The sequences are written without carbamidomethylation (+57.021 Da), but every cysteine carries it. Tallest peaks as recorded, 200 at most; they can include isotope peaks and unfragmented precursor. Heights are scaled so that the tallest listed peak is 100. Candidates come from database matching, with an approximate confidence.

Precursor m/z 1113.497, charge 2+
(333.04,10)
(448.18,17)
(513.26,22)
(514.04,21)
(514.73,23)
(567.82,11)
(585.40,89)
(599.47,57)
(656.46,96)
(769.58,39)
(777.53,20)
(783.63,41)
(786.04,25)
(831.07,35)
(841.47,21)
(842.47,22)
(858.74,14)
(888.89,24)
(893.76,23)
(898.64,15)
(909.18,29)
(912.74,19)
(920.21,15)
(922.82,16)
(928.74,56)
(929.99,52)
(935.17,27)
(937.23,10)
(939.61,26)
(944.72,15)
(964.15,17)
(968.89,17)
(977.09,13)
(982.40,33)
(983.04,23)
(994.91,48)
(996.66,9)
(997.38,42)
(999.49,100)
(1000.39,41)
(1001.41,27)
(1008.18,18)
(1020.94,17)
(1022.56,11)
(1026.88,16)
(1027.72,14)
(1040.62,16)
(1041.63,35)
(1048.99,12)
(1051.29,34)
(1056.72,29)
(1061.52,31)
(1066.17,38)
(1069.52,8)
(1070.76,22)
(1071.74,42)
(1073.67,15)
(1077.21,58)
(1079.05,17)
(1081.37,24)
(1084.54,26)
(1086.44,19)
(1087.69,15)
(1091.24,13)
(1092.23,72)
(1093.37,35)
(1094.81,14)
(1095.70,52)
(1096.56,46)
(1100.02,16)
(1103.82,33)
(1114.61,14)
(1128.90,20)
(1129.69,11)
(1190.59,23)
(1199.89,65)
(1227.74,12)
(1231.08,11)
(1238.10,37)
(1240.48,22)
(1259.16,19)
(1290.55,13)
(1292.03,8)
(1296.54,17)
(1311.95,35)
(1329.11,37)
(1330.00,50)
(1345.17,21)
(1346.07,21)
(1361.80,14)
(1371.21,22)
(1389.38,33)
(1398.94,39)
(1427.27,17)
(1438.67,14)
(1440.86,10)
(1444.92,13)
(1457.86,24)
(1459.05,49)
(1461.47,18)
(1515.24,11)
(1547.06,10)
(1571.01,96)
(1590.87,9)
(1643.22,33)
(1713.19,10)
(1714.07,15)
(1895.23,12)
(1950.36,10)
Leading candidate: CELQ(-17.03)AALEEAEASLEHEEGK, probability 35% or CEIQ(-17.03)AALEEAEASLEHEEGK, probability 35%
These differ only by I and L, which have the same mass.
Precursor neutral mass: 2224.979 Da
Annotation, taking the likeliest candidate: y9 at 999.49 | b6 at 656.46 | y14 at 1571.01 | b5 at 585.40 | y11 at 1199.89 | y5 at 599.47 | y8 at 928.74 | y9 iso1 at 1000.39 | b7 at 769.58 | y14^2+ at 786.04 | y13 at 1457.86 | y7 at 841.47 | y10 at 1128.90 | y17^2+ at 912.74 | b8 at 898.64 | b11 at 1227.74 | y13-NH3 at 1440.86 | y16 at 1713.19

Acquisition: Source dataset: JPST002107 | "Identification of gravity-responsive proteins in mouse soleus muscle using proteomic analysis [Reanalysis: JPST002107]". In terms of species, the sample is from Mus musculus. The sample: strain: C57BL/6J; material: soleus muscle; treatment: hindlimb unloading. Digest: trypsin. Instrument of acquisition: LTQ Orbitrap Elite. MS2 resolution: low (0.5 m/z tolerance).